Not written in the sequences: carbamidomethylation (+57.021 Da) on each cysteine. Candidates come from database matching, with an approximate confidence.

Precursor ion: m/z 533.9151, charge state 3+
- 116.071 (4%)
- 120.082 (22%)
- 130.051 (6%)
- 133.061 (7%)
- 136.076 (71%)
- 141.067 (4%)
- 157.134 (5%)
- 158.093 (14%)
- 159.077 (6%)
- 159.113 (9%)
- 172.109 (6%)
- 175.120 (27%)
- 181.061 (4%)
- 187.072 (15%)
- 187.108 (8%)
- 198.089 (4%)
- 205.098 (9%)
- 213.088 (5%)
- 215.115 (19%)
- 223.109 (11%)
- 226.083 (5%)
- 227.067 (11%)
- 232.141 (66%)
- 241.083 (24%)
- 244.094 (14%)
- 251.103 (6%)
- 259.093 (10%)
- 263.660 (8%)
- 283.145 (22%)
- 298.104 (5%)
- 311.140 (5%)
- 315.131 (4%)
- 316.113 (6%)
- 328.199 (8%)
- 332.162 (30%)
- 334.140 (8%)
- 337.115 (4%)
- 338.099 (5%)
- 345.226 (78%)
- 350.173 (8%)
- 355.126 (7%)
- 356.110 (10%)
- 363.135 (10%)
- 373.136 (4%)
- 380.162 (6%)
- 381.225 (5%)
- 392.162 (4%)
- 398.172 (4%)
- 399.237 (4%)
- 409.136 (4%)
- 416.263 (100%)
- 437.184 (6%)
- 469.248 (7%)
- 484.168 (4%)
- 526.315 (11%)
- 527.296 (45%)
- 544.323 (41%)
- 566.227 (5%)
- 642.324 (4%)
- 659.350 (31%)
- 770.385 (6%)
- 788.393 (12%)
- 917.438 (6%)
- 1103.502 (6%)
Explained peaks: y1 = 175.12; y2 = 232.14; y3 = 345.23; y4 = 416.26; y5 = 544.32; y6 = 659.35; y7 = 788.39; y8 = 917.44; y10 = 1103.50; b2 = 187.11; b3 = 350.17; y1-NH3 = 158.09; y2-NH3 = 215.12; y3-NH3 = 328.20; y4-NH3 = 399.24; y5-NH3 = 527.30; y6-NH3 = 642.32; y7-H2O = 770.39; b3-H2O = 332.16; a2 = 159.11; internal GE-CO = 159.08; internal GE = 187.07; internal FG = 205.10; internal SY-CO = 223.11; internal EQ[Deamidated]-H2O = 241.08; internal DQ = 244.09; internal SY = 251.10; internal EQ[Deamidated] = 259.09; internal YF-CO = 283.15; internal GEQ[Deamidated]-H2O = 298.10; internal YF = 311.14; internal DQA = 315.13; internal GEQ[Deamidated] = 316.11; internal FGE = 334.14; internal EDQ-H2O = 355.13; internal EDQ = 373.14; internal SYF-H2O = 380.16; internal SYF = 398.17; imm(F) = 120.08; imm(Y) = 136.08
Interpretation: VSYFGEQ[Deamidated]EDQALGR
Confidence: firm, 99%
Modifications: deamidation on Q7
Theoretical neutral mass: 1598.7213 Da

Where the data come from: Taxon: Homo sapiens. enzyme=trypsin. MS/MS fragmentation: HCD.